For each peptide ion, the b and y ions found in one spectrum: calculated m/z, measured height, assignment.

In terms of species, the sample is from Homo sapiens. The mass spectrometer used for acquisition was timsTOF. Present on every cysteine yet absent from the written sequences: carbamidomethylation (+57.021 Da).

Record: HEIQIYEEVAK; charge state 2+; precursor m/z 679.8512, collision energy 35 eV
mz 508.251 abund 999 "b4+"
mz 738.367 abund 945 "y6+"
mz 1042.484 abund 891 "b8+"
mz 380.193 abund 837 "b3+"
mz 621.336 abund 837 "b5+"
mz 575.304 abund 661 "y5+"
mz 1221.636 abund 594 "y10+"
mz 1092.594 abund 513 "y9+"
mz 1141.552 abund 500 "b9+"
mz 1212.589 abund 459 "b10+"

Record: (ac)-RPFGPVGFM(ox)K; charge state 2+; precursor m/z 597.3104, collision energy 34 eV
mz 597.307 abund 999 "y5+"
mz 597.314 abund 943 "b5+"
mz 498.238 abund 366 "y4+"
mz 1047.508 abund 342 "b9+"
mz 995.502 abund 328 "y9+"
mz 441.217 abund 281 "y3+"
mz 694.359 abund 188 "y6+"

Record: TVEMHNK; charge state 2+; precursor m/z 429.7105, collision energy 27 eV
mz 398.215 abund 999 "y3+"
mz 261.156 abund 828 "y2+"
mz 529.255 abund 771 "y4+"
mz 658.298 abund 733 "y5+"
mz 598.265 abund 95 "b5+"